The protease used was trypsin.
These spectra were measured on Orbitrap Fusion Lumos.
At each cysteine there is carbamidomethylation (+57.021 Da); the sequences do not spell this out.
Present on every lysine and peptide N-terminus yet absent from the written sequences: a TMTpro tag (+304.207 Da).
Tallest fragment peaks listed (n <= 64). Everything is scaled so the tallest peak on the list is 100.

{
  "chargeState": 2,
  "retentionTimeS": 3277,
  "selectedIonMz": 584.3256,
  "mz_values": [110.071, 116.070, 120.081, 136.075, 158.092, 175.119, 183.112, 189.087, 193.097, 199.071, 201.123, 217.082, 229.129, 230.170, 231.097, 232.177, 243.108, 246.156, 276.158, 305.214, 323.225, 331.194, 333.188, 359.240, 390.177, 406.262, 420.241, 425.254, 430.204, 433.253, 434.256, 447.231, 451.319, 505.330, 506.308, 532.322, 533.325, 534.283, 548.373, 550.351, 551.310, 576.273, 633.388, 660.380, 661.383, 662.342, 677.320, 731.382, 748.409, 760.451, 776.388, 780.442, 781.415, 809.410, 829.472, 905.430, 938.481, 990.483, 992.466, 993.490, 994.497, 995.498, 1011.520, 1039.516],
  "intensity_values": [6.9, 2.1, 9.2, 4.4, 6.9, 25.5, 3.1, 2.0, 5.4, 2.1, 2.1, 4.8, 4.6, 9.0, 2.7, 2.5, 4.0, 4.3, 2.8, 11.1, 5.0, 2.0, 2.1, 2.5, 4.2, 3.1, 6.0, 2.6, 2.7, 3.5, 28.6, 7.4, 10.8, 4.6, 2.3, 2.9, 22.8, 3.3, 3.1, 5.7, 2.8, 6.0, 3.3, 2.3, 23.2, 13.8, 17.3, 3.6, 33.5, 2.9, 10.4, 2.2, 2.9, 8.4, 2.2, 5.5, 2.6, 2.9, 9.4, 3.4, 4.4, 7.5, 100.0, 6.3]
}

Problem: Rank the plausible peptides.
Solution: DNQFLAR
Probability: 99%
Other candidates: n/a

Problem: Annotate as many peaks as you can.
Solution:
120.081 → imm F
158.092 → y1-NH3
175.119 → y1
229.129 → y2-NH3
246.156 → y2
305.214 → intact tag
359.240 → y3
390.177 → internal NQF
420.241 → b1
506.308 → y4
534.283 → b2
662.342 → b3
731.382 → y6-NH3
748.409 → y6
781.415 → a4
809.410 → b4

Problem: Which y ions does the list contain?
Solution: y1, y2, y3, y4 and y6.

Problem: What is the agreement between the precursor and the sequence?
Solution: The theoretical value, m/z 584.3257, yields a relative error of -0.2 ppm.